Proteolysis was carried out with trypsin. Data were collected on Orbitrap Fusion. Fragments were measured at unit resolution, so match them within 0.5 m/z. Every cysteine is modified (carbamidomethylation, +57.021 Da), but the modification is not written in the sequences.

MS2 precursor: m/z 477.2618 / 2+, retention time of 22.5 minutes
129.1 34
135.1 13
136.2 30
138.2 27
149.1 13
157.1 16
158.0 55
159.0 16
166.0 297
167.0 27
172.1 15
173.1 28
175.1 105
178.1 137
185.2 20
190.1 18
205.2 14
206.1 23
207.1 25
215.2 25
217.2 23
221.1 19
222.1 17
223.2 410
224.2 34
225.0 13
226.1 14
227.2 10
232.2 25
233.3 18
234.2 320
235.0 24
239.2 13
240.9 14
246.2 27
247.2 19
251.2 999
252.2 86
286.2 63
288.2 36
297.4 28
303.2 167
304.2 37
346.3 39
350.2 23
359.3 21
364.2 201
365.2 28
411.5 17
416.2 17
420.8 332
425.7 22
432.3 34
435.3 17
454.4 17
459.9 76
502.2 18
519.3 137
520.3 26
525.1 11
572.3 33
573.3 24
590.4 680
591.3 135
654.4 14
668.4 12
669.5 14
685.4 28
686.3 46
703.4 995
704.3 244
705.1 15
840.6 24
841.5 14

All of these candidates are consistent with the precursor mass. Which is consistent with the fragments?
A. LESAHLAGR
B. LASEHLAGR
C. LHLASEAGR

Answer: C, LHLASEAGR. Matched b and y ions: 6 for A, 7 for B and 12 for C.

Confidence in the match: 99%
Interpreted peaks: 158.0: y1-NH3; 175.1: y1; 215.2: y2-NH3; 223.2: a2; 232.2: y2; 251.2: b2; 286.2: y3-NH3; 303.2: y3; 346.3: b3-H2O; 364.2: b3; 365.2: b3+i; 420.8: y8^2; 432.3: y4; 519.3: y5; 520.3: y5+i; 572.3: y6-H2O; 590.4: y6; 591.3: y6+i; 685.4: y7-H2O; 686.3: y7-NH3; 703.4: y7; 840.6: y8; 841.5: y8+i